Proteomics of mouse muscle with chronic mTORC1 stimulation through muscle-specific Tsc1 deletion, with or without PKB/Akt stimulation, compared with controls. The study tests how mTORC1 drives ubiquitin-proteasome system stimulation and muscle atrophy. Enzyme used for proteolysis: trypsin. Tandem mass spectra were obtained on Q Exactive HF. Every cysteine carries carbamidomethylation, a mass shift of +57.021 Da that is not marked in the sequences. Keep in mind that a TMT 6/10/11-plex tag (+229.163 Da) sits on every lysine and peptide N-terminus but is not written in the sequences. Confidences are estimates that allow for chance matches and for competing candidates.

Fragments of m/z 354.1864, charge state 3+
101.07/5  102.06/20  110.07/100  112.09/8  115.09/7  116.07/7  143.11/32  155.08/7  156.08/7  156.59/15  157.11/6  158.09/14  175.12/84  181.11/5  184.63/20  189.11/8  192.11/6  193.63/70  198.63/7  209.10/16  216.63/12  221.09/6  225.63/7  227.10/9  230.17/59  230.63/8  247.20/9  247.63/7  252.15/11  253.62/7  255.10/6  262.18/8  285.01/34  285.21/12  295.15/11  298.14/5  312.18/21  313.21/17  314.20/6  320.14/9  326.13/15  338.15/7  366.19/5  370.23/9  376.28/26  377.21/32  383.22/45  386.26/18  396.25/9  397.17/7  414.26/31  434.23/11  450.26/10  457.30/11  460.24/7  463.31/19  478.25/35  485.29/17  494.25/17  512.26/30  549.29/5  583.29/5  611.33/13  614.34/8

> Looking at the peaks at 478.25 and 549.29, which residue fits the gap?
Gap 71.04: alanine (A), residue mass 71.04.

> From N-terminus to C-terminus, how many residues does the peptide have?
7 residues in total.

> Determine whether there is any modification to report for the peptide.
Yes, report oxidation on M1.

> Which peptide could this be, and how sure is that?
M[Oxidation]TAEAHR
ID confidence: 99%

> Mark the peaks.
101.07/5 [unknown]  102.06/20 [Imm-E]  110.07/100 [Imm-H]  112.09/8 [Imm-R-NH3]  115.09/7 [unknown]  116.07/7 [unknown]  143.11/32 [unknown]  155.08/7 [unknown]  156.08/7 [unknown]  156.59/15 [y2++]  157.11/6 [y1-H2O]  158.09/14 [y1-NH3]  175.12/84 [y1]  181.11/5 [int AH-CO]  184.63/20 [unknown]  189.11/8 [unknown]  192.11/6 [y3++]  193.63/70 [unknown]  198.63/7 [unknown]  209.10/16 [int AH]  216.63/12 [unknown]  221.09/6 [unknown]  225.63/7 [unknown]  227.10/9 [unknown]  230.17/59 [cleaved tag]  230.63/8 [unknown]  247.20/9 [unknown]  247.63/7 [y4-H2O++]  252.15/11 [unknown]  253.62/7 [unknown]  255.10/6 [unknown]  262.18/8 [unknown]  285.01/34 [unknown]  285.21/12 [unknown]  295.15/11 [y2-NH3]  298.14/5 [unknown]  312.18/21 [y2]  313.21/17 [unknown]  314.20/6 [unknown]  320.14/9 [int EAH-H2O]  326.13/15 [unknown]  338.15/7 [int EAH]  366.19/5 [y3-NH3]  370.23/9 [unknown]  376.28/26 [unknown]  377.21/32 [b1]  383.22/45 [y3]  386.26/18 [unknown]  396.25/9 [unknown]  397.17/7 [unknown]  414.26/31 [b2-CH4SO]  434.23/11 [unknown]  450.26/10 [a2]  457.30/11 [unknown]  460.24/7 [b2-H2O]  463.31/19 [unknown]  478.25/35 [b2]  485.29/17 [b3-CH4SO]  494.25/17 [y4-H2O]  512.26/30 [y4]  549.29/5 [b3]  583.29/5 [y5]  611.33/13 [unknown]  614.34/8 [b4-CH4SO]

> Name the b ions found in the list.
b1, b2 and b3.

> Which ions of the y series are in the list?
y1, y2, y3, y4 and y5.

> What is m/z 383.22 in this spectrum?
What appears at m/z 383.22 is y3, namely the last 3 residues (AHR), charge 1+.